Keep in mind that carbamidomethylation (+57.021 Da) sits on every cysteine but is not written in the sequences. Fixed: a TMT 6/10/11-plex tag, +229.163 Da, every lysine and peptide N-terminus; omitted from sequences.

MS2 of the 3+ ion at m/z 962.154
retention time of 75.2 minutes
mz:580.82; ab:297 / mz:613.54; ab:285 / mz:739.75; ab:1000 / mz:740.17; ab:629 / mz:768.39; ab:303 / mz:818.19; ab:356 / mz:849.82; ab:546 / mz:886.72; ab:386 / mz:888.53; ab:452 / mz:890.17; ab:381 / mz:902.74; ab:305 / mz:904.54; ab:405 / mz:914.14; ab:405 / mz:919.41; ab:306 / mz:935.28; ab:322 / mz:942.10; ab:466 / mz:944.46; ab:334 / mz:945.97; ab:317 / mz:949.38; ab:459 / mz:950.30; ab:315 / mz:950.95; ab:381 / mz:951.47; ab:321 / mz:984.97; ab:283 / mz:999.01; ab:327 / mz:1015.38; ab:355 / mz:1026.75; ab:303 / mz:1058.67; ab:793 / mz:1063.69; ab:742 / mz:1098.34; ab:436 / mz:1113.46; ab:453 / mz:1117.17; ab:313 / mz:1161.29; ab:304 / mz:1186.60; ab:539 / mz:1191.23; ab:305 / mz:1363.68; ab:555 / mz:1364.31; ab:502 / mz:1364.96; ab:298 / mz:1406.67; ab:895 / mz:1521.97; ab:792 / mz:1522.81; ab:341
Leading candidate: YCDSVVCHIN(deam)GYQGIQAALEK
Probability correct: 0.95
Modifications: deamidation on N10; Calculated mass: 2883.4301 Da; Matched intensity: 47%; Cleavages seen: 9 of 20; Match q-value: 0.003; Organism: Escherichia coli; Measured neutral mass: 2883.440 Da; Order not shown by the fragments: Y1-C7, G14-I15, Q16-A17, A18-K21
Explained peaks: y6 888.53, y8 1058.67, y9 1186.60, y11 1406.67, y12 1521.97, y13^2 818.19, y14^2 886.72, b7 1113.46, b9 1363.68, b10^2 740.17, b11^2 768.39, b12^2 849.82, b13^2 914.14, b15^2 999.01, b17^2 1098.34, y12 M+1 1522.81

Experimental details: The sample was sourced from Escherichia coli. Sample conditions: strain: DH5-alpha; material: cell lysate digest; medium: LB broth. Proteins were proteolysed with trypsin. Fragment spectra were generated by CID and measured on Orbitrap Fusion. Fragment m/z values are accurate only to about 0.5.